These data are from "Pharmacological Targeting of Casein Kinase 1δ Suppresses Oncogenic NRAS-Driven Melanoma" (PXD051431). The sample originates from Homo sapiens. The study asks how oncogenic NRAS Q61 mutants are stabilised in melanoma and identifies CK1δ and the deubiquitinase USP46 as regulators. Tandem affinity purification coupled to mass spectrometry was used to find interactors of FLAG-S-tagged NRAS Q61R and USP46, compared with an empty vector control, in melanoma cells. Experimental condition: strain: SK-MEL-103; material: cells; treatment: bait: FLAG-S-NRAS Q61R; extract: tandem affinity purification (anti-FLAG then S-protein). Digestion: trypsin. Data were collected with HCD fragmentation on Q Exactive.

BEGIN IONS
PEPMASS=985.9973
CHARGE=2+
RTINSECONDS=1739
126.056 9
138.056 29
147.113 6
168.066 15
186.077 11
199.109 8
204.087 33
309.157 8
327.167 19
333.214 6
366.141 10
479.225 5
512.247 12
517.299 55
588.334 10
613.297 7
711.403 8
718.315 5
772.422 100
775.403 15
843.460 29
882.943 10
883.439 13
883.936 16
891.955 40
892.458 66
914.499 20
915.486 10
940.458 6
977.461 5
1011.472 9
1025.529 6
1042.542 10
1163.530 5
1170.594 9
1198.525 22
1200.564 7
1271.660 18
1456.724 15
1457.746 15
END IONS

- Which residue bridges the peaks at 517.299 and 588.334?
  Between the peaks lies a gap of 71.035, matching alanine (A), for which the residue mass is 71.037.

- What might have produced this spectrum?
  STPTQGQTQQAAPSAPSSVK, 0.99

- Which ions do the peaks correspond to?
  147.11,y1
333.21,y3
517.30,y5
588.33,y6
772.42,y8
843.46,y9
914.50,y10
1042.54,y11
1271.66,y13
1456.72,y15
891.96,y18++
1025.53,y11-NH3
882.94,y18-H2O++
883.44,y18-NH3++
199.11,internal TP
309.16,internal PTQ-H2O
327.17,internal PTQ
512.25,internal PTQGQ
613.30,internal PTQGQT
883.94,y18-NH3++ isotope
892.46,y18++ isotope